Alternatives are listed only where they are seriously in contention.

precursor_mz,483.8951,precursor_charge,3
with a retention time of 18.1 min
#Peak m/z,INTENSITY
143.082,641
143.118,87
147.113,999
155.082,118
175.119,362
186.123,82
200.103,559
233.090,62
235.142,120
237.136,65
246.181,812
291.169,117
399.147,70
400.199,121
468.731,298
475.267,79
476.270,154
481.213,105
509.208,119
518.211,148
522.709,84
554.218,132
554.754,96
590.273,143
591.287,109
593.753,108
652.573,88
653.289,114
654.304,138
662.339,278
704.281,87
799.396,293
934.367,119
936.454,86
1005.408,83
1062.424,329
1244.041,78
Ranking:
#1 AAGAAGDHHADTEVK [secure, 99%]
PTMs: none
Precursor error: -0.7 ppm
Intensity explained: 63%
Cleavages seen: 10 of 14
From protein: peptidylprolyl isomerase (FKBP4, A0A3Q2HX27)
Protein positions: 427-441
Observed mass: 1448.663 Da
Peak annotations: 147.113 = y1, 246.181 = y2, 476.270 = y4, 662.339 = y6, 799.396 = y7, 400.199 = y7 2+, 936.454 = y8, 468.731 = y8 2+, 554.754 = y10 2+, 590.273 = y11 2+, 654.304 = y13 2+, 143.082 = b2, 200.103 = b3, 593.753 = b13-H2O 2+

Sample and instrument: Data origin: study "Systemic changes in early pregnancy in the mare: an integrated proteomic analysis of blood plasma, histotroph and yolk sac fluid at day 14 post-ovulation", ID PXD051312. The sample originates from Equus caballus. The protease used was trypsin. Fragmentation | HCD.